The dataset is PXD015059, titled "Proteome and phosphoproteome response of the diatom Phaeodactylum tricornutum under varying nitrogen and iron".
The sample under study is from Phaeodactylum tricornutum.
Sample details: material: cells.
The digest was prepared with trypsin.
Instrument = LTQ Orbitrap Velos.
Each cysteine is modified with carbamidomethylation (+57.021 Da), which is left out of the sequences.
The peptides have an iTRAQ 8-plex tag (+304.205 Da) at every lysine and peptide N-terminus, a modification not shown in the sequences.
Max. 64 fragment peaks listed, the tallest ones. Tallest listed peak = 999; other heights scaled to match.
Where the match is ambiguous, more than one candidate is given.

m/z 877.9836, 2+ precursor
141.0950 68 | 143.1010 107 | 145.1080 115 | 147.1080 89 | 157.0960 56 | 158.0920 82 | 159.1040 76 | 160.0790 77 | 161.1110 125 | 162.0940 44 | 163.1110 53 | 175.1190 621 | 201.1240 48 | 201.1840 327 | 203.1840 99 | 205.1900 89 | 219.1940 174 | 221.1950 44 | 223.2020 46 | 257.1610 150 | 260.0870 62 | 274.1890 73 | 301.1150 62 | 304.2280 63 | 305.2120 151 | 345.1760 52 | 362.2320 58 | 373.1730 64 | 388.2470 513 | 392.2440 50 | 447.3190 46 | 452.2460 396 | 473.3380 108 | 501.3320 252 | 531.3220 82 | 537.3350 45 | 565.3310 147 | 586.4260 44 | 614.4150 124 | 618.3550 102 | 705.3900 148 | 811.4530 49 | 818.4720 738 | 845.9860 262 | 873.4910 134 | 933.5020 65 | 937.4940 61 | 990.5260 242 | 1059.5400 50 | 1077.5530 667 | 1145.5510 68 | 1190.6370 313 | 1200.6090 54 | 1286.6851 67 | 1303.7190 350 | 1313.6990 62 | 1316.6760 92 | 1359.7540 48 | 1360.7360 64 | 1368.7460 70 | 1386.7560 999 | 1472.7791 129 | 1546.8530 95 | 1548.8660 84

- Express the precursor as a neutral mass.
  Evaluating 2 × (m/z − 1.00728) gives 1753.953 Da.

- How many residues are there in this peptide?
  The peptide is 14 residues long.

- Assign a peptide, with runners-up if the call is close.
  M[+15.9949]LISGDISSGSIVR
Probability correct: 0.99

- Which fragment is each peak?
  158.0920 y1-NH3, 175.1190 y1, 201.1240 int IS, 257.1610 y2-NH3, 260.0870 int SGD, 274.1890 y2, 305.2120 intact tag, 345.1760 int ISSG, 373.1730 int ISGD, 452.2460 b1, 501.3320 b2-CH4SO, 531.3220 y5, 537.3350 a2, 565.3310 b2, 614.4150 b3-CH4SO, 618.3550 y6, 705.3900 y7, 818.4720 y8, 845.9860 p-CH4SO^2, 933.5020 y9, 937.4940 b6, 990.5260 y10, 1059.5400 y11-H2O, 1077.5530 y11, 1190.6370 y12, 1286.6851 y13-NH3, 1303.7190 y13